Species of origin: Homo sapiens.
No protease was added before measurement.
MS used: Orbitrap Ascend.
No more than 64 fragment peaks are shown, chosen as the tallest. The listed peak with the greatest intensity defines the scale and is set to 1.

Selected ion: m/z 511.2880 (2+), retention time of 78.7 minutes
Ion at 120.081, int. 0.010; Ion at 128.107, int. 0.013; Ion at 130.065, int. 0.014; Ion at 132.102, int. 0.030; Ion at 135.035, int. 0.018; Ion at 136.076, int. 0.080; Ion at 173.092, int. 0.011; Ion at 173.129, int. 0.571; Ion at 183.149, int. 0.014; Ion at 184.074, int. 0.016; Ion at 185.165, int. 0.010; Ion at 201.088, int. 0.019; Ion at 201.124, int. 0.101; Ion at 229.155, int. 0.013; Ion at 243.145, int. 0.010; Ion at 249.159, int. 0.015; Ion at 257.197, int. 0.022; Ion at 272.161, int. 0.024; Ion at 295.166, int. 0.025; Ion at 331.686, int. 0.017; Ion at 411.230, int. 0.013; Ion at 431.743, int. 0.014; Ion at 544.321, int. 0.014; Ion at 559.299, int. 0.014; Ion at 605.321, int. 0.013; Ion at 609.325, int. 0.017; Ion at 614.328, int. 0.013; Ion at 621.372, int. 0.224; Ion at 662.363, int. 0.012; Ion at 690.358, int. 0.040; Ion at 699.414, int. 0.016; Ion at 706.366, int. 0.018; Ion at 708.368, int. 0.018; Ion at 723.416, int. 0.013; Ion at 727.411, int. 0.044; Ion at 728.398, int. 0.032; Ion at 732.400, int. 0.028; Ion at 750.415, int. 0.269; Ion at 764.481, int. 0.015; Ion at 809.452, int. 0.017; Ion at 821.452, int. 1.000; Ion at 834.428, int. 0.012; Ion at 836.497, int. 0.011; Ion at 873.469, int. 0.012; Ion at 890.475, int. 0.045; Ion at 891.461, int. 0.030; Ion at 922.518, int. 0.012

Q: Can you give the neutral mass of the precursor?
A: Taking the proton mass 1.00728 off the m/z and then multiplying by 2 gives 1020.561 Da.

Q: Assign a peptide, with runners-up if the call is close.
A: {"SLAEGRLYL": 0.99}

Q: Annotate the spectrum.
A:
  132.102 y1 +L
  295.166 y2 +Y
  621.372 y5 +GRL
  750.415 y6 +E
  821.452 y7 +A
  411.230 y7++
  201.124 b2 +SL
  272.161 b3 +A
  614.328 b6 +EGR
  727.411 b7 +L
  890.475 b8 +Y
  732.400 y6-H2O
  173.129 a2
  699.414 a7
  173.092 int. AE-CO
  201.088 int. AE
  136.076 Imm-Y

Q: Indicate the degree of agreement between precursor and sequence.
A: Theoretical m/z = 511.2875, thus error = +1.0 ppm.

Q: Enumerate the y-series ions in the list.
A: y1, y2, y5, y6 and y7.

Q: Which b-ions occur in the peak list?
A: b2, b3, b6, b7 and b8.

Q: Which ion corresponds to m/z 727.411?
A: Peak at m/z 727.411, assigned b7: the first 7 residues (SLAEGRL), charge 1+.